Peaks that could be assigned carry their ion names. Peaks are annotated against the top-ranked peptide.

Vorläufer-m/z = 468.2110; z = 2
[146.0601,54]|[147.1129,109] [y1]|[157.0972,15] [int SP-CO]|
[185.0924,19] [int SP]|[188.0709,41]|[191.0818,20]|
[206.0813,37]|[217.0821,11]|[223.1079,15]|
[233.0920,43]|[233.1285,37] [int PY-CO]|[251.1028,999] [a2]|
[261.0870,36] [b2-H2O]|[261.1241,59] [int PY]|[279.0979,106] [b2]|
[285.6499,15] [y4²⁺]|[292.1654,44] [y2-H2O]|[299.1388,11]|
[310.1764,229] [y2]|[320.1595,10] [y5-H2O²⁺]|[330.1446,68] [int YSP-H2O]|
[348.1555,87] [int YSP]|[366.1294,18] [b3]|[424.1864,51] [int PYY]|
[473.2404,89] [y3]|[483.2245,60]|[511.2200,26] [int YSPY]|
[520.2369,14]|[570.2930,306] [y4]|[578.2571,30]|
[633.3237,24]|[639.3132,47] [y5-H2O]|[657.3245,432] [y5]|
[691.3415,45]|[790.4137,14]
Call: DYSPYYK
Posterior probability: 0.99
Chemical formula: C45H58N8O14
Precursor mass error: +0.2 ppm
Cleavages seen: 5 of 6
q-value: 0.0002
Neutral mass: 934.407 Da
Order not shown by the fragments: D1-Y2

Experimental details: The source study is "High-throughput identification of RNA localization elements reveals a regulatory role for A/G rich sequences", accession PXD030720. The sample was obtained from Mus musculus. Desthiobiotinylated in vitro transcribed RNA probes on streptavidin beads incubated with differentiated CAD or N2a cell lysate; eluates TCA-precipitated, microwave-assisted trypsin digestion; nanoAcquity UPLC with Q Exactive, HCD; MaxQuant label-free. Experimental condition: material: RNA pull-down eluate from differentiated neuronal cell lysate; extract: desthiobiotinylated RNA affinity purification. The peptides come from proteins digested with trypsin. For these measurements the instrument was Q Exactive HF. The peak lists were processed by MaxQuant, which moves fragments of known charge to their 1+ m/z.